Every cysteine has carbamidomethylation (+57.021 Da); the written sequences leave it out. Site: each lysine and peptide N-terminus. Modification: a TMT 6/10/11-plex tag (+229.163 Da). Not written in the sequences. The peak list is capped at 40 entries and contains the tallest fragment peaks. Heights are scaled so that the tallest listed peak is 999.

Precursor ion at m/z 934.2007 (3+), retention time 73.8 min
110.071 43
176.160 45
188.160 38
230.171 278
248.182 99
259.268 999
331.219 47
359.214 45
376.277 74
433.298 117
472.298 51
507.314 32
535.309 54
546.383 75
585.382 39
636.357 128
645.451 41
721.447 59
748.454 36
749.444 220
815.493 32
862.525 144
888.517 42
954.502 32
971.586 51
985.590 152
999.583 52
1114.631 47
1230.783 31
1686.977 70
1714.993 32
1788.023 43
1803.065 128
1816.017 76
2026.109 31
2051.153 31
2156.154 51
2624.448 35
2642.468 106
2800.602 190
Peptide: TGFTLIHSGWKEPNEVIGK (almost certain)
Formula: C121[13C]12H209N28[15N]3O34 | Intensity explained: 53% | Protein: Uncharacterized protein YndB (yndB, O31806) | Taxon: Bacillus subtilis | Order not shown by the fragments: G2-F3, G9-K11, P13-E15
Explained peaks:
ion	m/z
Imm-H	110.071
tag ion	230.171
b1	331.219
y1	376.277
y2	433.298
a3	507.314
b3	535.309
y3	546.383
b4	636.357
y4	645.451
a5	721.447
b5	749.444
b6	862.525
a7	971.586
y7	985.590
b7	999.583
y8	1114.631
b11	1686.977
y11	1714.993
a12	1788.023
b12	1816.017
b15	2156.154
precursor	2800.602

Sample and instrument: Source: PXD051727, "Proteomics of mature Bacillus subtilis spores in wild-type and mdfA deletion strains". Material from Bacillus subtilis PY79 was analysed. Experimental condition: strain: PY79; material: mature spores; extract: high pH reversed-phase peptide fraction; fraction: 7. The sample was digested using trypsin. MS used: Orbitrap Fusion.